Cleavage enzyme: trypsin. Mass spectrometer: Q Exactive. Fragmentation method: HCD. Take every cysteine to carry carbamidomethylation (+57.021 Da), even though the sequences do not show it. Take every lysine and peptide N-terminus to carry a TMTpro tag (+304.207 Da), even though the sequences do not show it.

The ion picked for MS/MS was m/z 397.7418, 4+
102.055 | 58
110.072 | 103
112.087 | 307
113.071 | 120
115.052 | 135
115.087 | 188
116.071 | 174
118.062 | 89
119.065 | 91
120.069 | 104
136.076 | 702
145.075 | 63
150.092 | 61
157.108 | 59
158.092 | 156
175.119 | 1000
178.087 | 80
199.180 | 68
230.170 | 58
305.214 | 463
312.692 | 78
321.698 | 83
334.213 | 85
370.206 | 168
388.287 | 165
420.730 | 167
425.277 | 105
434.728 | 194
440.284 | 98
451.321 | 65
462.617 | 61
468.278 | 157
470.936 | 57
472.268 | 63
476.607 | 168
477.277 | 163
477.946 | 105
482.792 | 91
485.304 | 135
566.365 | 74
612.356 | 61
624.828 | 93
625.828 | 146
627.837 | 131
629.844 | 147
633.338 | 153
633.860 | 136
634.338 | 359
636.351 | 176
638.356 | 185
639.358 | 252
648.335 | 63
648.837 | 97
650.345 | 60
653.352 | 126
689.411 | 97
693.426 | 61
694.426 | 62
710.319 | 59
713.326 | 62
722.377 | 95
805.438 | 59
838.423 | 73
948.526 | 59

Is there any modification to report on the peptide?
Modifications to report: none.

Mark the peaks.
* 175.119 = y1 +R
* 425.277 = y4(2+) +ELK
* 482.792 = y5(2+) +D
* 468.278 = b1 +Y
* 312.692 = b2(2+) +R
* 370.206 = b3(2+) +D
* 434.728 = b4(2+) +E
* 157.108 = y1-H2O
* 158.092 = y1-NH3
* 722.377 = b3-NH3
* 440.284 = a1
* 102.055 = immonium E
* 112.087 = immonium R-NH3
* 136.076 = immonium Y
* 305.214 = cleaved tag

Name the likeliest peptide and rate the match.
YRDELKR
Chance of being right: 99%
Also possible: -

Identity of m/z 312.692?
The ion observed at m/z 312.692 is b2(2+). It represents the first 2 residues (YR), charge 2+.

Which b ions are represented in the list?
b1, b2, b3 and b4.